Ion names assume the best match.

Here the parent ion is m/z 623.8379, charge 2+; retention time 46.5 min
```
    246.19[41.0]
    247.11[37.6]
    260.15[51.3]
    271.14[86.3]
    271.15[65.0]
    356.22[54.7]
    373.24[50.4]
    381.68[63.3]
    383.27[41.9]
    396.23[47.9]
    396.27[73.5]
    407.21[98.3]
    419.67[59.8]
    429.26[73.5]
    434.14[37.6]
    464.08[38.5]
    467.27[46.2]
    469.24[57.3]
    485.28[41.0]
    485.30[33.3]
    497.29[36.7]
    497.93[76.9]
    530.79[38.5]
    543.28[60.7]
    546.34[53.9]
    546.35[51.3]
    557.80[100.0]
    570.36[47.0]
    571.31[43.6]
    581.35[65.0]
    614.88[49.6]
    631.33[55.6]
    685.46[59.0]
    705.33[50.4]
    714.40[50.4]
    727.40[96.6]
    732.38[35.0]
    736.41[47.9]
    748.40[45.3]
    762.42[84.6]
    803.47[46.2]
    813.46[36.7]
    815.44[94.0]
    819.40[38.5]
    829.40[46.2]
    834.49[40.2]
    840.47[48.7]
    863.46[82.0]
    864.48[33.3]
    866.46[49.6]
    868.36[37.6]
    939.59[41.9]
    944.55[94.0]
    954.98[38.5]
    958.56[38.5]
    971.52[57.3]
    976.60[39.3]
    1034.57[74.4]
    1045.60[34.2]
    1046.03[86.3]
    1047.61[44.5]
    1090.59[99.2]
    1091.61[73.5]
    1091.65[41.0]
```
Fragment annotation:
y10 1090.59
b7 727.40
b3 271.14
y6 762.42
y7 863.46
b9 971.52
b8 840.47
b5-H2O 467.27
b5 485.28
Suggested sequence: [+57.0215]-VGGITLEIMEK - fair

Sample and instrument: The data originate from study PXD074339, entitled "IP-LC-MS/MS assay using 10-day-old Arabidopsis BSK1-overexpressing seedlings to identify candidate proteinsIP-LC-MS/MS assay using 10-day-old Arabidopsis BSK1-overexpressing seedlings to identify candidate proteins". Biological source: Arabidopsis thaliana. Sample conditions: material: seedlings; time: 10 days; extract: anti-GFP immunoprecipitation. Digestion of the proteins employed trypsin. The fragmentation method was CID, and the measurements were made on timsTOF Pro.